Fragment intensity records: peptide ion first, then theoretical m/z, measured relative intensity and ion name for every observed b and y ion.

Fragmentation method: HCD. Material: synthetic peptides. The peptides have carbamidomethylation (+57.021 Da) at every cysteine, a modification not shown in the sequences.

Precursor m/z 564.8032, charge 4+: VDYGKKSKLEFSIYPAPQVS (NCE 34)
106.050	69 = y_1
205.118	25 = y_2
215.103	15 = b_2
282.145	3 = b_5^2
378.166	3 = b_3
430.230	44 = y_4
435.187	2 = b_4
501.267	11 = y_5
510.298	2 = b_9^2
553.631	4 = b_14^3
565.310	100 = y_15^3
574.819	6 = b_10^2
585.982	3 = b_15^3
598.320	22 = y_6
648.353	19 = b_11^2
681.370	3 = y_18^3
691.377	6 = b_6
691.869	38 = b_12^2
739.898	16 = y_13^2
748.411	76 = b_13^2
761.383	7 = y_7
778.409	3 = b_7
829.943	63 = b_14^2
874.467	4 = y_8
913.988	35 = b_16^2
1148.631	3 = b_10
1295.699	3 = b_11

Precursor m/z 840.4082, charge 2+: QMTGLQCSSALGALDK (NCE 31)
147.113	22 = y_1
260.106	25 = b_2
262.140	42 = y_2
361.154	15 = b_3
375.224	43 = y_3
418.175	5 = b_4
446.261	15 = y_4
503.282	73 = y_5
531.260	10 = b_5
575.282	3 = y_11^2
616.366	40 = y_6
687.404	23 = y_7
710.859	10 = y_14^2
774.436	27 = y_8
776.379	11 = y_15^2
861.468	59 = y_9
1021.498	100 = y_10
1149.557	57 = y_11
1177.534	3 = b_11
1262.641	14 = y_12
1319.662	32 = y_13
1420.710	40 = y_14

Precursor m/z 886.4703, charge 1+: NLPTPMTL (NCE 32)
228.134	17 = b_2
233.150	24 = y_2
325.187	11 = b_3
461.243	100 = y_4
562.291	8 = y_5
659.343	24 = y_6

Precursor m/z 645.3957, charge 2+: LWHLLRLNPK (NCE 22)
147.113	19 = y_1
244.166	70 = y_2
437.230	23 = b_3
495.814	90 = y_8^2
588.854	34 = y_9^2
740.478	20 = y_6
853.562	35 = y_7
990.621	34 = y_8
1046.626	100 = b_8

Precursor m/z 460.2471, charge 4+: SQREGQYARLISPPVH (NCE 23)
156.077	38 = y_1
186.603	2 = b_3^2
216.098	10 = b_2
225.129	16 = y_4^2
251.124	2 = b_4^2
255.145	2 = y_2
268.645	8 = y_5^2
279.635	4 = b_5^2
343.664	16 = b_6^2
352.198	16 = y_3
359.513	4 = b_9^3
372.199	3 = b_3
384.889	5 = y_10^3
397.207	11 = b_10^3
425.196	3 = b_7^2
427.575	4 = y_11^3
434.902	5 = b_11^3
449.251	44 = y_4
463.913	18 = b_12^3
495.298	41 = y_9^2
501.242	3 = b_4
536.283	30 = y_5
538.765	4 = b_9^2
541.630	79 = y_14^3
558.263	10 = b_5
576.830	100 = y_10^2
584.316	27 = y_15^3
595.307	44 = b_10^2
640.859	7 = y_11^2
649.367	3 = y_6
651.849	21 = b_11^2
695.365	33 = b_12^2
733.891	2 = y_13^2

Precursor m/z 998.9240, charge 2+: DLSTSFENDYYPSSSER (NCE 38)
175.119	26 = y_1
229.118	25 = b_2
304.162	4 = y_2
316.150	6 = b_3
391.194	6 = y_3
478.226	6 = y_4
565.258	6 = y_5
662.310	100 = y_6
825.374	26 = y_7
988.437	40 = y_8
1103.464	7 = y_9
1217.507	14 = y_10
1346.550	10 = y_11
1493.618	5 = y_12
1580.650	6 = y_13

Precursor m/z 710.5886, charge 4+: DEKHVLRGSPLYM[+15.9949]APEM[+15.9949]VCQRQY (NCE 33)
182.081	16 = y_1
245.077	3 = b_2
310.140	7 = y_2
373.172	2 = b_3
377.669	6 = y_5^2
427.203	3 = y_6^2
439.746	1 = b_7^2
466.241	19 = y_3
500.721	3 = y_7^2
510.231	3 = b_4
511.773	11 = b_9^2
514.929	12 = b_13^3
538.608	1 = b_14^3
560.299	10 = b_10^2
565.242	1 = y_8^2
570.959	2 = b_15^3
594.299	25 = y_4
609.299	5 = b_5
613.768	29 = y_9^2
616.841	100 = b_11^2
649.287	3 = y_10^2
698.373	99 = b_12^2
722.383	2 = b_6
744.352	3 = y_18^3
754.330	64 = y_5
771.890	50 = b_13^2
807.409	47 = b_14^2
853.398	31 = y_6
878.484	2 = b_7
909.405	2 = y_14^2
920.457	11 = b_16^2
935.506	2 = b_8
993.974	2 = b_17^2
1000.434	11 = y_7
1022.538	6 = b_9
1129.476	5 = y_8
1226.529	8 = y_9
1232.675	4 = b_11
1395.738	2 = b_12

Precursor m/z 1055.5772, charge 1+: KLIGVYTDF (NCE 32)
166.086	8 = y_1
242.186	22 = b_2
281.113	15 = y_2
355.270	65 = b_3
382.161	11 = y_3
412.292	15 = b_4
511.360	100 = b_5
545.224	15 = y_4
674.424	41 = b_6
775.471	17 = b_7
890.498	37 = b_8

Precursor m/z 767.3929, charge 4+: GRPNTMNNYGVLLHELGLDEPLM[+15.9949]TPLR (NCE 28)
175.119	4 = y_1
214.130	2 = b_2
317.173	2 = y_5^2
373.715	1 = y_6^2
385.256	14 = y_3
386.182	2 = b_7^2
422.241	100 = y_7^2
425.226	1 = b_4
443.203	9 = b_8^2
486.303	20 = y_4
486.763	4 = y_8^2
524.735	12 = b_9^2
526.273	8 = b_5
544.276	1 = y_9^2
553.246	4 = b_10^2
600.818	1 = y_10^2
602.780	7 = b_11^2
622.981	2 = b_17^3
629.329	1 = y_11^2
633.339	36 = y_5
657.314	6 = b_6
659.322	4 = b_12^2
699.018	1 = b_19^3
715.864	2 = b_13^2
746.423	15 = y_6
750.392	1 = y_13^2
771.357	5 = b_7
784.394	4 = b_14^2
818.922	2 = y_14^2
843.476	60 = y_7
848.915	10 = b_15^2
875.464	2 = y_15^2
885.400	10 = b_8
905.457	17 = b_16^2
932.006	3 = y_16^2
933.968	28 = b_17^2
972.518	7 = y_8
990.510	19 = b_18^2
1010.051	15 = y_18^2
1048.023	35 = b_19^2
1087.545	5 = y_9
1091.583	3 = y_19^2
1105.484	5 = b_10
1112.544	67 = b_20^2
1148.604	2 = y_20^2
1204.553	3 = b_11
1217.613	3 = b_22^2
1257.651	1 = y_11
1317.637	1 = b_12
1430.721	2 = b_13